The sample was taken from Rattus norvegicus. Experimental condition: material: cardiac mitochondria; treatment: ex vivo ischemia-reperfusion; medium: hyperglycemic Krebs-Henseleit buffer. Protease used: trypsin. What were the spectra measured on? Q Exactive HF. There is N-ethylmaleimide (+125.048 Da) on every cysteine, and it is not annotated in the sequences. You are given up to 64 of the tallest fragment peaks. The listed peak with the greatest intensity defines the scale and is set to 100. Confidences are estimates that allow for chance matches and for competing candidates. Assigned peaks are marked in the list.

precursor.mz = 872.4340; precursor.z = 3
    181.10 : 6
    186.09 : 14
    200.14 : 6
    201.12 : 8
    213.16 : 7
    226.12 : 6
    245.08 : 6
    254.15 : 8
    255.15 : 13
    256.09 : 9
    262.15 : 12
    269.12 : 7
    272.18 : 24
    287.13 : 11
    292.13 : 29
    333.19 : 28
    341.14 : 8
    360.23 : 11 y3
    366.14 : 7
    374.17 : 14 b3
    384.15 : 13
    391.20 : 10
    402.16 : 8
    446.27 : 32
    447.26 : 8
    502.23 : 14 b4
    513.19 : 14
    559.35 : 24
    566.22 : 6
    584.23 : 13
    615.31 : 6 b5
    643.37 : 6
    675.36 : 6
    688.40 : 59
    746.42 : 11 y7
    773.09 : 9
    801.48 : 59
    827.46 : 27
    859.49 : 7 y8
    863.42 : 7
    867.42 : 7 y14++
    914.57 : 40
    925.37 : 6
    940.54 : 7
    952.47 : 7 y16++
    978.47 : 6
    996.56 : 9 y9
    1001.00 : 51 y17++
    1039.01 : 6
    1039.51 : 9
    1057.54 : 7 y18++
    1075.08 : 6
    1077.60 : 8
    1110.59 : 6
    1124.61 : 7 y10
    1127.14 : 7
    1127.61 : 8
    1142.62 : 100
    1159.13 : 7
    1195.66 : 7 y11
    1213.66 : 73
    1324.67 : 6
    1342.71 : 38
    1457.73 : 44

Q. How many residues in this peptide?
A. Peptide length = 22 residues.

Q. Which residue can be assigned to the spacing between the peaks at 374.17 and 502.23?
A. Gap: 128.06 | Match: glutamine (Q) | Residue mass: 128.06

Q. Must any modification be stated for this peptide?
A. Yes (cyclisation to pyroglutamate on the N-terminus).

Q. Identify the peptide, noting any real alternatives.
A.
* [Gln->pyro-Glu]-QVYQLPGLFCYAQHIASIDGKR (90%)

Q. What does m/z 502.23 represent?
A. The annotation at m/z 502.23 is b4, which stands for the first 4 residues (QVYQ), charge 1+.

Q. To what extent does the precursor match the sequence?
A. The expected m/z is 872.4407, making the error -7.7 ppm.

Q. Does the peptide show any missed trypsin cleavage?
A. Number missed: 1, directly after K21.

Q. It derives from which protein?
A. Mitochondrial carrier 2 (Mtch2, A0A8I6AK45), residues 165 to 186 (shared; other genes: 1).